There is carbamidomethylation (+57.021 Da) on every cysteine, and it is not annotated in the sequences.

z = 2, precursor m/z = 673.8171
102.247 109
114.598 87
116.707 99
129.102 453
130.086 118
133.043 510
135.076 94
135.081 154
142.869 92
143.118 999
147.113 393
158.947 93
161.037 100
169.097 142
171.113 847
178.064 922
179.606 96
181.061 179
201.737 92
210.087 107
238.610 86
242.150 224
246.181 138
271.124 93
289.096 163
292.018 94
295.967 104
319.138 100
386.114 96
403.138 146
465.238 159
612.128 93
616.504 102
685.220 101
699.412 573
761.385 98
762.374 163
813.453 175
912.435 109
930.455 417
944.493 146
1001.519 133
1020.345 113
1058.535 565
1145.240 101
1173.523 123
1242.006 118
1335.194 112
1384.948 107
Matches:
* CQGGMNPAREVK (99%)
Modified residues: only the fixed ones; Calculated monoisotopic mass: 1345.6231 Da; Precursor error: -2.6 ppm; Intensity explained: 35%; Bonds covered: 7 of 11; Protein match: Sortilin (Sort1, Q6PHU5); Neutral mass: 1345.620 Da; Order taken from the database: C1-Q2, P7-E10
Fragment annotation:
147.113	y1
246.181	y2
699.412	y6
813.453	y7
944.493	y8
1001.519	y9
1058.535	y10
289.096	b2
403.138	b4
129.102	y1-18
130.086	y1-17
386.114	b4-17
133.043	a1

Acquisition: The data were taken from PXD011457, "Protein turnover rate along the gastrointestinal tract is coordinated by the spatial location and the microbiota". The sample material stems from Mus musculus. Experimental condition: fraction: SAX fraction pH 11. Proteins were cut into peptides with trypsin. The data were collected using HCD fragmentation.